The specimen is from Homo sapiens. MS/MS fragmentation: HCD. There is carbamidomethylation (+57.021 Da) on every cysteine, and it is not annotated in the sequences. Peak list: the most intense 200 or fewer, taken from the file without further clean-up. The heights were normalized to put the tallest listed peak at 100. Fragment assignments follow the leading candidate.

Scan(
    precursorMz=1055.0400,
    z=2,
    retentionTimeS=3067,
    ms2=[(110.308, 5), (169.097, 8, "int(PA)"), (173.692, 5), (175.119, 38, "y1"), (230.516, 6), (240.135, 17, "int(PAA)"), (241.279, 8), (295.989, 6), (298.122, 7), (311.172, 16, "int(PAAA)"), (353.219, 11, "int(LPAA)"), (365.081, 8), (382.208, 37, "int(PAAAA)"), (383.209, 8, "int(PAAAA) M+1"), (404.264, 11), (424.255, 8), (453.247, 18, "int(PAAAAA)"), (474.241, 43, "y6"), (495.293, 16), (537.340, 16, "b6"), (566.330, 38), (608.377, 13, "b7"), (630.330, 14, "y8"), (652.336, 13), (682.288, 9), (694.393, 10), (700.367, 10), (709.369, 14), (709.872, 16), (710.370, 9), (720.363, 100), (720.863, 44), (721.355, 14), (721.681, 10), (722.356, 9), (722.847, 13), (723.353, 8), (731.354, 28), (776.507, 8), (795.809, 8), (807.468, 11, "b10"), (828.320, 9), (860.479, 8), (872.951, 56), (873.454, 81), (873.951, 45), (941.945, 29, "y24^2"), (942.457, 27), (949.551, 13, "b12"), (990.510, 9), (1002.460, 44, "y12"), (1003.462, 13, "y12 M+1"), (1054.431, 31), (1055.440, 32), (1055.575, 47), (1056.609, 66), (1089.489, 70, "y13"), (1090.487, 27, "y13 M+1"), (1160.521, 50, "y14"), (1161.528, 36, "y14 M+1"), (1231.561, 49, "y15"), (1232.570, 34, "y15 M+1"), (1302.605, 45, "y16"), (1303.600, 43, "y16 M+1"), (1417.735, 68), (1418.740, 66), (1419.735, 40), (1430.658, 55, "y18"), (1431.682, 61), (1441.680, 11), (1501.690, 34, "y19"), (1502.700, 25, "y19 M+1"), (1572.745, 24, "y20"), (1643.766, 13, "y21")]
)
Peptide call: LLPAAAAAGAAAASGGEEGVGGAGGR [99%]
Chemical formula: C87H145N29O32
Calculated monoisotopic mass: 2108.0610 Da
Protein: Exocyst complex component 8 (EXOC8, Q8IYI6)
Observed mass: 2108.065 Da
Order not fixed by the main ion series: P3-A5, G9-A10, G15-E18, G19-V20, G21-G25